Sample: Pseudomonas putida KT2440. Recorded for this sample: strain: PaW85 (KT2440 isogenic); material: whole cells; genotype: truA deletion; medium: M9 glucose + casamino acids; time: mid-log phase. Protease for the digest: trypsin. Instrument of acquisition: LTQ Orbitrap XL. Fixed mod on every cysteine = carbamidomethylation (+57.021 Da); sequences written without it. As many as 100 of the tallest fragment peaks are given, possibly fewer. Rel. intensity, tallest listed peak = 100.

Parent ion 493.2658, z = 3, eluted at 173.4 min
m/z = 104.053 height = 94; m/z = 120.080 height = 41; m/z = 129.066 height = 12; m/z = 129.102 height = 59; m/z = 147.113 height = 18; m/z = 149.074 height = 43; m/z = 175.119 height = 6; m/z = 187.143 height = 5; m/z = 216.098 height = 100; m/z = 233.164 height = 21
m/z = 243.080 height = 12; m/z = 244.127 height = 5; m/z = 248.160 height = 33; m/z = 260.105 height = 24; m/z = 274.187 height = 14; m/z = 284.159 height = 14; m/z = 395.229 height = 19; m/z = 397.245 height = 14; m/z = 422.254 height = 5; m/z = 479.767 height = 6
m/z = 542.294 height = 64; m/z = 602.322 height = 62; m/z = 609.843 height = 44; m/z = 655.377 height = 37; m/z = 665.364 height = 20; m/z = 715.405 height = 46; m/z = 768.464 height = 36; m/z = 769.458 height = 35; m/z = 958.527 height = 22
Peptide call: MQFLDKLAQEVR
Estimated confidence: 99%
Molecular formula: C65H108N18O19S | Precursor mass error: -0.2 ppm | Source protein: Co-chaperone protein HscB homolog (hscB, Q88PK5) | Organism: Pseudomonas putida
What each peak is: 104.053 = immonium M | 602.322 = y5 | 715.405 = y6 | 609.843 = y10 2+ | 120.080 = immonium F | 260.105 = b2 | 958.527 = y8 | 665.364 = y11-NH3 2+ | 274.187 = y2 | 243.080 = b2-NH3 | 175.119 = y1 | 479.767 = y8 2+ | 244.127 = DK internal | 422.254 = y7 2+